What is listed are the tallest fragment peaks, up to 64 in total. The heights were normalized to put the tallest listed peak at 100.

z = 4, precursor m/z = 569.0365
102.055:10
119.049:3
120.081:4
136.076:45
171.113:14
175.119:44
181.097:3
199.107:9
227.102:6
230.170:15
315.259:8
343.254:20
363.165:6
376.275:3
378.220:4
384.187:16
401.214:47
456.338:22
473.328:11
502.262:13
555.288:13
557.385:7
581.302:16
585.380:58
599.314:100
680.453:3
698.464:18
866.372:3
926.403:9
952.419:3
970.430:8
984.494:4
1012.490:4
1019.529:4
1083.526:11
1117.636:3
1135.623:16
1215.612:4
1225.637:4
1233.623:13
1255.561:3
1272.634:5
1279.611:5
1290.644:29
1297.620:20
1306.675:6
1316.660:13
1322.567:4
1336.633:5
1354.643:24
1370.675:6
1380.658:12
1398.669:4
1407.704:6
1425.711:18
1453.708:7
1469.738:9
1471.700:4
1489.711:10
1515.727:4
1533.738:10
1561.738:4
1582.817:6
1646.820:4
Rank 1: (tmt)-ILELM(ox)EAVDTYIPTPER with a calcium ion in place of two protons (+37.947 Da) (unlocalised), probability 90%
Protein: Elongation factor Tu (tuf, P64028); Neutral mass: 2272.117 Da
Peak identities: 175.119 y1, 401.214 y3, 502.262 y4, 599.314 y5, 343.254 b1, 456.338 b2, 585.380 b3, 698.464 b4, 1012.490 b6, 1083.526 b7, 1297.620 b9, 1398.669 b10, 1561.738 b11, 384.187 y3-NH3, 581.302 y5-H2O, 680.453 b4-H2O, 1019.529 b7-CH4SO, 1233.623 b9-CH4SO, 1279.611 b9-H2O, 1380.658 b10-H2O, 315.259 a1, 557.385 a3, 984.494 a6, 1370.675 a10, 1533.738 a11, 171.113 int(AV), 181.097 int(PT-H2O), 199.107 int(PT), 227.102 int(PE), 102.055 immonium E, 136.076 immonium Y, 230.170 tag ion

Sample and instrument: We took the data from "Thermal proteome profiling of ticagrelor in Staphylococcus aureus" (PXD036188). Source organism: Staphylococcus aureus. Cells or lysate treated with ticagrelor doses, heated across a temperature range; soluble protein collected, processed by modified SP3, trypsin-digested, TMT-labelled, analysed by shotgun LC-MS/MS on a Q Exactive Orbitrap. Conditions of this sample: tmt mix: ticagrelor doses and temperatures (2D thermal proteome profiling). Peptides were generated by digestion with trypsin. The mass spectrometer used for acquisition was Q Exactive.